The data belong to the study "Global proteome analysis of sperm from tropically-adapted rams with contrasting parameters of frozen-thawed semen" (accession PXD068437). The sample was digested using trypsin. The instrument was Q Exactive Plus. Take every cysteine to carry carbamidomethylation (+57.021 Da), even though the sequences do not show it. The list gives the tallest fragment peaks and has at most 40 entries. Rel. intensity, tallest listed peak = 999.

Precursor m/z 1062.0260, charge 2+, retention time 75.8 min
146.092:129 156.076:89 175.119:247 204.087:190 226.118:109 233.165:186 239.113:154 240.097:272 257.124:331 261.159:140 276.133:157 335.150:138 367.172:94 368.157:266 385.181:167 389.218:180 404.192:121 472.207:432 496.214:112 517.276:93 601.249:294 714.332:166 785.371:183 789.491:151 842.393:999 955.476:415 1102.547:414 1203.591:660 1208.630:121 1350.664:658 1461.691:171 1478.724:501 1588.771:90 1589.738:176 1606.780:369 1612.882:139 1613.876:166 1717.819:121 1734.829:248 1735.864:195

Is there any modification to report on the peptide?
Negative.

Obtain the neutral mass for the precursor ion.
(m/z − 1.00728) × 2 = 2122.037 Da.

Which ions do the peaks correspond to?
y1 (175.119); y2 (335.150); y3 (472.207); y4 (601.249); y5 (714.332); y6 (785.371); y7 (842.393); y8 (955.476); y9 (1102.547); y10 (1203.591); y11 (1350.664); y12 (1478.724); y13 (1606.780); y14 (1734.829); b2 (261.159); b3 (389.218); b4 (517.276); y12-NH3 (1461.691); y13-H2O (1588.771); y13-NH3 (1589.738); y14-NH3 (1717.819); a2 (233.165); int(QQ) (257.124); int(FQ) (276.133); int(QQQ) (385.181); int(FQQ) (404.192)

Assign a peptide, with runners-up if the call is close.
IFQQQQFTFIGALEHCR
Certainty: very strong, 99%
Not ruled out: none in contention

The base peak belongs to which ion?
The annotation at m/z 842.393 is y7, which stands for the last 7 residues (GALEHCR), charge 1+.

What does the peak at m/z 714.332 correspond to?
The annotation at m/z 714.332 is y5, which stands for the last 5 residues (LEHCR), charge 1+.